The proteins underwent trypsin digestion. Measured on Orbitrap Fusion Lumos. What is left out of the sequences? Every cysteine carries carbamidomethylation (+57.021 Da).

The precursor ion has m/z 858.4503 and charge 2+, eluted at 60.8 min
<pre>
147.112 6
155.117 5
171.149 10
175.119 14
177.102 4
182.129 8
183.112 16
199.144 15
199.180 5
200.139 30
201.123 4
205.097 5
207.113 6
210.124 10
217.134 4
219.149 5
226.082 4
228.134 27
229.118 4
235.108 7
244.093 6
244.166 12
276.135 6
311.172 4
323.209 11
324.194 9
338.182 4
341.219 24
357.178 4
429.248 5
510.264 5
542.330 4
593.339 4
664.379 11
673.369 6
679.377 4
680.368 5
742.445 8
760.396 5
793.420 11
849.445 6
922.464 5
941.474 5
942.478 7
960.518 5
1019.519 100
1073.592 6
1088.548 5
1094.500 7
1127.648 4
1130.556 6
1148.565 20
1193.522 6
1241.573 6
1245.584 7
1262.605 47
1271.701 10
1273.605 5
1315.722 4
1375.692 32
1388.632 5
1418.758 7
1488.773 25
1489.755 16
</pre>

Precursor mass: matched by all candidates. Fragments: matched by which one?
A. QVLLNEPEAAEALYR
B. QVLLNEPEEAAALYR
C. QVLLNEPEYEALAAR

Answer B: QVLLNEPEEAAALYR. The number of matched b and y ions is 12 for A, 14 for B and 11 for C.

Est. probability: 0.90
Peaks accounted for: y1 +R (175.119) | y2 +Y (338.182) | y5 +AAL (593.339) | y6 +A (664.379) | y7 +E (793.420) | y8 +E (922.464) | y9 +P (1019.519) | y9++ (510.264) | y10 +E (1148.565) | y11 +N (1262.605) | y12 +L (1375.692) | y13 +L (1488.773) | b2 +QV (228.134) | b3 +L (341.219) | y10-H2O (1130.556) | y11-NH3 (1245.584) | b2-H2O (210.124) | b3-H2O (323.209) | b3-NH3 (324.194) | b6-H2O (679.377) | b6-NH3 (680.368) | a2 (200.139) | precursor-H2O++ (849.445) | NE-H2O internal (226.082) | NE internal (244.093) | LNE internal (357.178)